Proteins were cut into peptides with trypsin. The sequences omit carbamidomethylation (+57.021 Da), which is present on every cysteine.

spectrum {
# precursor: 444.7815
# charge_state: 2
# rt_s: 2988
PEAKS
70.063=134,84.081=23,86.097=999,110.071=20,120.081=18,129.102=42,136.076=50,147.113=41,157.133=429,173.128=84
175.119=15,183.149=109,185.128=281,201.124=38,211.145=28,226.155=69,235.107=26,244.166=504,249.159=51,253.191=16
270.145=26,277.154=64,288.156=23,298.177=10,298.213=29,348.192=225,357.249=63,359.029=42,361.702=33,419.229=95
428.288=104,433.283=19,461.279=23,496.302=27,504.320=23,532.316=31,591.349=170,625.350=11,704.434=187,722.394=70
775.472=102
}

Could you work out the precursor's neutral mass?
By the relation M = (m/z − 1.00728) × 2, M is 887.548 Da.

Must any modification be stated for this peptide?
No, there is none to report.

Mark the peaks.
147.113 [y1+], 244.166 [y2+], 357.249 [y3+], 428.288 [y4+], 591.349 [y5+], 704.434 [y6+], 775.472 [y7+], 185.128 [b2+], 298.213 [b3+], 461.279 [b4+], 532.316 [b5+], 129.102 [y1-H2O+], 226.155 [y2-H2O+], 157.133 [a2+], 433.283 [a4+], 504.320 [a5+], 183.149 [LP-CO internal], 211.145 [LP internal], 235.107 [YA internal], 249.159 [LY-CO internal], 277.154 [LY internal], 348.192 [ALY internal], 419.229 [ALYA internal], 84.081 [immonium K-NH3], 86.097 [immonium L/I], 136.076 [immonium Y]

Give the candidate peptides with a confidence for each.
LALYALPK 99%